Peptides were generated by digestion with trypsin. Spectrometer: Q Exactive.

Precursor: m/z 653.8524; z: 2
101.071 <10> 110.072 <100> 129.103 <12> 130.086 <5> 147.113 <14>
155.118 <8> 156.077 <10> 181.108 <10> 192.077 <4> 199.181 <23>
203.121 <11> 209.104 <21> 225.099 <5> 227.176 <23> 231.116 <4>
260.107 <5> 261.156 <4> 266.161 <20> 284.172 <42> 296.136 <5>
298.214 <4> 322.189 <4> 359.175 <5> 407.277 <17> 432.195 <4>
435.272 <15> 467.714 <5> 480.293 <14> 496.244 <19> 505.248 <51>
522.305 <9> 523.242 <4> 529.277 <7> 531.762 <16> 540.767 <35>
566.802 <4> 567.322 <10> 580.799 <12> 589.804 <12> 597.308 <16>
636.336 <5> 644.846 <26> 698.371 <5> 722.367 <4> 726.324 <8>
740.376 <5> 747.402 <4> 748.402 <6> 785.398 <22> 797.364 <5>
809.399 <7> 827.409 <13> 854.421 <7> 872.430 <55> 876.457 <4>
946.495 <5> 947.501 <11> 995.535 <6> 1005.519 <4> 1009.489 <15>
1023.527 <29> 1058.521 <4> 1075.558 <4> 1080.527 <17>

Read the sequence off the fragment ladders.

The precursor, m/z 653.8524 with charge state 2+, has neutral mass 1305.690 Da.

The y series goes from the C-terminus, and its starting value is water plus a proton (19.018):
y1 147.113: +128.095 = K
y2 284.172: +137.059 = H
y4 480.293: +196.121 = a gap consistent with P + V
y5 567.322: +87.029 = S
y6 698.371: +131.049 = M
y7 785.398: +87.027 = S
y8 872.430: +87.032 = S
y9 1009.489: +137.059 = H
y10 1080.527: +71.038 = A
Taking the last y ion from MH+ leaves 226.17 = a mass that would fit L/I + L/I

The b ladder begins at 1.007 (a proton) and is read from the N-terminus:
b2 227.176: +226.169 = a mass that would fit L/I + L/I
b3 298.214: +71.038 = A
b4 435.272: +137.058 = H
b5 522.305: +87.033 = S
b7 740.376: +218.071 = a gap consistent with A + M(+15.99), or M + S
b8 827.409: +87.033 = S
b10 1023.527: +196.118 = a gap consistent with P + V
Last b ion to whole peptide (MH+, less water): 265.16 = a gap consistent with H + K

These steps get as far as <gap 226.169>AHSSMS<gap 196.118>HK, leaving the gaps open.

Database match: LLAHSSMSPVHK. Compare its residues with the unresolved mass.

Gap 226.169 -> LL (226.168)
Gap 196.118 -> PV (196.121)
Total: 1305.686 Da calculated, 1305.690 Da from the precursor.

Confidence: 99%
Peaks accounted for:
mz,ion
147.11,y(1)
284.17,y(2)
480.29,y(4)
567.32,y(5)
698.37,y(6)
785.40,y(7)
872.43,y(8)
1009.49,y(9)
505.25,y(9)++
1080.53,y(10)
540.77,y(10)++
597.31,y(11)++
227.18,b(2)
298.21,b(3)
435.27,b(4)
522.31,b(5)
740.38,b(7)
827.41,b(8)
1023.53,b(10)
580.80,b(11)++
129.10,y(1)-H2O
130.09,y(1)-NH3
266.16,y(2)-H2O
854.42,y(8)-H2O
496.24,y(9)-H2O++
531.76,y(10)-H2O++
722.37,b(7)-H2O
809.40,b(8)-H2O
1005.52,b(10)-H2O
199.18,a(2)
407.28,a(4)
995.54,a(10)
644.85,p-H2O++
181.11,int. AH-CO
209.10,int. AH
225.10,int. HS
296.14,int. AHS
322.19,int. LAH
110.07,Imm-H